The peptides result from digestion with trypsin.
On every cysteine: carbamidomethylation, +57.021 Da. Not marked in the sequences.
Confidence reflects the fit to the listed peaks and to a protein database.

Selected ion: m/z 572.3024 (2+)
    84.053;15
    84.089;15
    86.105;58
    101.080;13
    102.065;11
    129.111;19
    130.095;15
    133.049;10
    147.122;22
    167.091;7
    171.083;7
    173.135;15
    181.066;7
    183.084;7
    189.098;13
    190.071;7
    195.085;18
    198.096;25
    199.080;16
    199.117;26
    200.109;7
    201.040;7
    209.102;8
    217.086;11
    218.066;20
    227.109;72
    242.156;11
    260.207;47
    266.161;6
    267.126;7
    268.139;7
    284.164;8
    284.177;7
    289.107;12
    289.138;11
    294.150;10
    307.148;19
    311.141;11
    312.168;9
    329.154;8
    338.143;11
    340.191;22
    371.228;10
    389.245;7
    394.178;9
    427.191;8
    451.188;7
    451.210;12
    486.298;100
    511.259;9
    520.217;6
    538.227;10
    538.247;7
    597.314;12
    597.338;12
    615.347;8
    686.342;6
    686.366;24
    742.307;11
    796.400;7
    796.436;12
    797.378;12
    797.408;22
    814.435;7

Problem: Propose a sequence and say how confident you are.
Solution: ESIQAEPELK
Certainty: secure, 99%

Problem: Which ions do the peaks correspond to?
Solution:
* 389.245 = y3
* 486.298 = y4
* 615.347 = y5
* 686.366 = y6
* 814.435 = y7
* 217.086 = b2
* 371.228 = y3-H2O
* 597.314 = y5-H2O
* 796.436 = y7-H2O
* 797.408 = y7-NH3
* 511.259 = b5-H2O
* 340.191 = PEL internal

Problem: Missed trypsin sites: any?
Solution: The peptide contains none.

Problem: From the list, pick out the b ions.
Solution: b2.